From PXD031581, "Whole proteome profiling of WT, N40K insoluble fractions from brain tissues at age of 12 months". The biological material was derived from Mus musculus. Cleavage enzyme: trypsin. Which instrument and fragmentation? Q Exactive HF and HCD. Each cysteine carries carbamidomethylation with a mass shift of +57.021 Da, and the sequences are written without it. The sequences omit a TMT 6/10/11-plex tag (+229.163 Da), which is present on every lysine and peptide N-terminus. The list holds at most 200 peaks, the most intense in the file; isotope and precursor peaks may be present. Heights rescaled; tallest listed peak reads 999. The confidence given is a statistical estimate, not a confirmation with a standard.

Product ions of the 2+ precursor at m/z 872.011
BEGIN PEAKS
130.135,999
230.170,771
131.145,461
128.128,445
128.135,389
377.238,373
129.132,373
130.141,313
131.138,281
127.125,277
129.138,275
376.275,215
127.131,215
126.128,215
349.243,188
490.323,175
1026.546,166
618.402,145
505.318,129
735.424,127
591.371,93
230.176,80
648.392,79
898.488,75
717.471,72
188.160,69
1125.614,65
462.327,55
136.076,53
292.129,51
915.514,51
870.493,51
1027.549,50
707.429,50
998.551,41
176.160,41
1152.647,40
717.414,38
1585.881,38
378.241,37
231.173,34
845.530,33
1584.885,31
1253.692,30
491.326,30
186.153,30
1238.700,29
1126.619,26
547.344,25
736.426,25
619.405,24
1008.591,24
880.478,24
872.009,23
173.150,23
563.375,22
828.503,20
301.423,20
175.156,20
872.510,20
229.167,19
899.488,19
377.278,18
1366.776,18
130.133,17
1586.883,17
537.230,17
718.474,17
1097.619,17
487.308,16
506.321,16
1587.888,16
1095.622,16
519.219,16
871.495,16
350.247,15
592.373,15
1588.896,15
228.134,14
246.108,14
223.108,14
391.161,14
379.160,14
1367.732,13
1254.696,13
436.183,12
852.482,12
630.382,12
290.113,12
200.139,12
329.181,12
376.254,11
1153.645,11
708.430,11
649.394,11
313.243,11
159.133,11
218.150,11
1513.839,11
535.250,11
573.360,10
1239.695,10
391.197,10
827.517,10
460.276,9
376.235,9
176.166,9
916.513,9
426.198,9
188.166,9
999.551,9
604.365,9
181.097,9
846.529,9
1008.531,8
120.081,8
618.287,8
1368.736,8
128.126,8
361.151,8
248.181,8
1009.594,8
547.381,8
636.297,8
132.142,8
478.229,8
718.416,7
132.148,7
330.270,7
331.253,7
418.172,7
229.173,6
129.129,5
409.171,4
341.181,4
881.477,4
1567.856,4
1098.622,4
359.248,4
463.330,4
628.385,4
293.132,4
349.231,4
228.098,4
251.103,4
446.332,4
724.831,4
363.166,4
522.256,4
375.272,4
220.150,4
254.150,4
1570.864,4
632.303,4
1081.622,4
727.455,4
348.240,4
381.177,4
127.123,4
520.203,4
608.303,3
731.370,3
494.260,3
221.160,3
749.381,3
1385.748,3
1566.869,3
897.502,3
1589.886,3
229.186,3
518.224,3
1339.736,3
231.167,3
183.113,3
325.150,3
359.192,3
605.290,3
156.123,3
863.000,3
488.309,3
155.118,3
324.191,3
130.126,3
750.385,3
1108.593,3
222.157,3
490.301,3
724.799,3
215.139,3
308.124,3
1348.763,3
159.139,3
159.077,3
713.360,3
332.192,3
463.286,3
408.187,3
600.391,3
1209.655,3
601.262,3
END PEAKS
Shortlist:
1. FLTGSYQVLEK, 0.99
Modifications: only the fixed ones | Bonds covered: 10 of 10 | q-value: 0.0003 | Source protein: Arf-GAP with GTPase, ANK repeat and PH domain-containing protein 2 (Agap2, Q3UHD9) | Location: 420-430 | Protein's organism: Mus musculus | Neutral mass: 1742.007 Da | Order taken from the database: none
Interpreted peaks: 130.14 is reporter ion, 230.17 is cleaved tag, 131.15 is reporter ion, 128.13 is reporter ion, 128.14 is reporter ion, 377.24 is b1, 129.13 is reporter ion, 130.14 is reporter ion, 131.14 is reporter ion, 127.13 is reporter ion, 129.14 is reporter ion, 376.28 is y1, 127.13 is reporter ion, 126.13 is reporter ion, 349.24 is a1, 490.32 is b2, 1026.55 is b7, 618.40 is y3, 505.32 is y2, 735.42 is b5, 591.37 is b3, 648.39 is b4, 898.49 is b6, 717.47 is y4, 1125.61 is b8, 462.33 is a2, 136.08 is Imm-Y, 292.13 is int YQ, 870.49 is a6, 1027.55 is b7 M+1, 707.43 is a5, 998.55 is a7, 1152.65 is y8, 717.41 is b5-18, 378.24 is b1 M+1, 231.17 is cleaved tag M+1, 845.53 is y5, 1253.69 is y9, 491.33 is b2 M+1, 1238.70 is b9, 1126.62 is b8 M+1, 736.43 is b5 M+1, 619.41 is y3 M+1, 1008.59 is y6, 880.48 is b6-18, 872.01 is precursor^2, 563.38 is a3, 828.50 is y5-17, 872.51 is precursor^2 M+1, 899.49 is b6 M+1, 377.28 is y1 M+1, 1366.78 is y10, 130.13 is reporter ion, 718.47 is y4 M+1, 1097.62 is a8, 487.31 is y2-18, 506.32 is y2 M+1, 1095.62 is y7, 871.50 is a6 M+1, 350.25 is a1 M+1, 592.37 is b3 M+1, 228.13 is int QV, 246.11 is int TGS, 223.11 is int SY-28, 379.16 is int SYQ, 1367.73 is b10, 1254.70 is y9 M+1, 436.18 is int GSYQ, 630.38 is b4-18, 290.11 is int GSY-18, 200.14 is int QV-28, 1153.65 is y8 M+1, 708.43 is a5 M+1, 649.39 is b4 M+1, 573.36 is b3-18, 1239.70 is b9 M+1, 391.20 is int YQV, 827.52 is y5-18, 999.55 is a7 M+1, 846.53 is y5 M+1, 1008.53 is b7-18, 120.08 is Imm-F, 1368.74 is b10 M+1, 128.13 is reporter ion, 361.15 is int SYQ-18, 1009.59 is y6 M+1, 132.14 is reporter ion M+1, 478.23 is int SYQV, 718.42 is b5-18 M+1, 132.15 is reporter ion M+1, 129.13 is reporter ion, 409.17 is int TGSY, 881.48 is b6-18 M+1, 1098.62 is a8 M+1, 359.25 is y1-17, 463.33 is a2 M+1, 293.13 is int YQ M+1, 228.10 is int TGS-18, 251.10 is int SY, 127.12 is reporter ion, 359.19 is int LTGS, 863.00 is precursor-18^2, 488.31 is y2-18 M+1, 1108.59 is b8-17, 215.14 is int LT, 308.12 is int GSY, 1348.76 is y10-18, 159.08 is int TG, 600.39 is y3-18